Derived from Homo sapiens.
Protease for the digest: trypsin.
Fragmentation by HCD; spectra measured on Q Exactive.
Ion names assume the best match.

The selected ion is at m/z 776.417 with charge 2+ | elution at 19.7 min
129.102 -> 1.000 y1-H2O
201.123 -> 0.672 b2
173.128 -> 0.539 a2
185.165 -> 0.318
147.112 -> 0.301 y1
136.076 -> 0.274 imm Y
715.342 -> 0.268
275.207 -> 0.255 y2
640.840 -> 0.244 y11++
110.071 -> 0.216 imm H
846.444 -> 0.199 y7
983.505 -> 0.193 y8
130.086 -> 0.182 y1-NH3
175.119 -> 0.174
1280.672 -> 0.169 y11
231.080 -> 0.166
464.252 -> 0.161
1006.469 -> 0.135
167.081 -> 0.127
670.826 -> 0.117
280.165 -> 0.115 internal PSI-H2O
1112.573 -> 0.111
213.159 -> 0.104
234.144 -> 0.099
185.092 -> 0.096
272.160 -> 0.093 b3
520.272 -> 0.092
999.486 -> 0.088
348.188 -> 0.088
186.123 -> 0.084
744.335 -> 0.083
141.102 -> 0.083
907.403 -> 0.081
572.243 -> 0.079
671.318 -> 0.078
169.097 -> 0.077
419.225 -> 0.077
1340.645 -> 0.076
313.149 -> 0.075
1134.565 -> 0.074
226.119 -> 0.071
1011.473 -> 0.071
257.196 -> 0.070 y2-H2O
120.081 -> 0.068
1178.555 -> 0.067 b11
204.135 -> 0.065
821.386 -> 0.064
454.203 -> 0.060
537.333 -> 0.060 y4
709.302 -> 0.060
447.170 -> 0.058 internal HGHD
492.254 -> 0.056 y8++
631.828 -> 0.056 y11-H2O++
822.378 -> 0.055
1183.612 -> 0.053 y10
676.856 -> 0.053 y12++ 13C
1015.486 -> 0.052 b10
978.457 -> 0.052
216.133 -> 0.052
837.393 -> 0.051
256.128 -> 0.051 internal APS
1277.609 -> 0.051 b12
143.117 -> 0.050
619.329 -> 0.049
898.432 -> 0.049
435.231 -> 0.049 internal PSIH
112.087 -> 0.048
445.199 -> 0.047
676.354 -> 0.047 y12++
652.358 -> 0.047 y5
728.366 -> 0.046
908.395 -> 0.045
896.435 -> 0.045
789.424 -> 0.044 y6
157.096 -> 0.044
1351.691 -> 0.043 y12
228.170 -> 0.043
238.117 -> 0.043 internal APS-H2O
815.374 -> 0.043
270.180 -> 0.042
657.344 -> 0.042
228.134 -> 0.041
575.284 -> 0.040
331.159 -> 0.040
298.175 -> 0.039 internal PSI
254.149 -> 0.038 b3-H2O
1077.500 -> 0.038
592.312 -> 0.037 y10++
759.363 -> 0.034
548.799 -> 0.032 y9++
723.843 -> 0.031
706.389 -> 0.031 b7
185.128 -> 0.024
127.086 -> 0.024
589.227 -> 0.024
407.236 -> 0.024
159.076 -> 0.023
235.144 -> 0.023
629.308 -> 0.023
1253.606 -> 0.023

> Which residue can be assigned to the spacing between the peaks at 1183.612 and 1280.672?
The observed gap, 97.060, agrees with the residue mass of proline (P), 97.053.

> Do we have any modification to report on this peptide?
No reportable modification.

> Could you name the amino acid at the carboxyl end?
Lysine, i.e. K.

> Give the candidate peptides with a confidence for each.
SLAPSIHGHDYVKK
Match probability: 99%

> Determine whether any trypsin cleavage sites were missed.
1 altogether: after K13.

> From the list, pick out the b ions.
b2, b3, b7, b10, b11 and b12.